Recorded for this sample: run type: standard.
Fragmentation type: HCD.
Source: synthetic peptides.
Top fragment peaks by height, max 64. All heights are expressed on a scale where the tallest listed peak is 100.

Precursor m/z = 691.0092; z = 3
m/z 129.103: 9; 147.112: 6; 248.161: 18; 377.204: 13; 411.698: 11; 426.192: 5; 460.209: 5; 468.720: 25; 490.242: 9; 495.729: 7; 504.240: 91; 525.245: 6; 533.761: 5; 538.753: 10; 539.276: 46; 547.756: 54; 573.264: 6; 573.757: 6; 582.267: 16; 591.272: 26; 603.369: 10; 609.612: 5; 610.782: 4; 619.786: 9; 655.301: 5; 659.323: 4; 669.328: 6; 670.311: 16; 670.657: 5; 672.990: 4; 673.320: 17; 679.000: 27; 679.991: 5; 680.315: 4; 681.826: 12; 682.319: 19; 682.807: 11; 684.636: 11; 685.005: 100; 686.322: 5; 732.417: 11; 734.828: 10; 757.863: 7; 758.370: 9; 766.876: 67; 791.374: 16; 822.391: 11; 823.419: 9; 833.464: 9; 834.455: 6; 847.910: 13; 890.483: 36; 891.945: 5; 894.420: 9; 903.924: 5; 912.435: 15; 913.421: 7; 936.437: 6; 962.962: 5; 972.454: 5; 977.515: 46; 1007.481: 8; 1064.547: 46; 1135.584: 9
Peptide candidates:
- KC[Carbamidomethyl]HLPGENASSGTELIETK | 99%
PTMs: carbamidomethylation on C2
Matched intensity: 81%
Precursor neutral mass: 2070.006 Da
Interpreted peaks: 685.005 -> prec-H2O³⁺; 504.240 -> b9²⁺; 766.876 -> y15²⁺; 547.756 -> b10²⁺; 539.276 -> b4; 977.515 -> y9; 1064.547 -> y10; 890.483 -> y8; 591.272 -> b11²⁺; 468.720 -> b8²⁺; 248.161 -> y2; 791.374 -> b15²⁺; 670.311 -> b13²⁺; 582.267 -> b11-H2O²⁺; 912.435 -> b17²⁺; 377.204 -> y3; 847.910 -> b16²⁺; 411.698 -> b7²⁺; 822.391 -> b7; 732.417 -> y6; 538.753 -> b10-H2O²⁺; 603.369 -> y5; 734.828 -> b14²⁺; 758.370 -> y15-NH3²⁺; 833.464 -> y7; 619.786 -> b12²⁺; 1135.584 -> y11; 823.419 -> y16²⁺; 129.103 -> y1-H2O; 1007.481 -> b9; 757.863 -> y15-H2O²⁺; 495.729 -> b9-NH3²⁺; 936.437 -> b8; 147.112 -> y1; 903.924 -> b17-NH3²⁺; 426.192 -> b3; 962.962 -> b18²⁺; 891.945 -> y17²⁺; 460.209 -> b8-NH3²⁺; 610.782 -> b12-H2O²⁺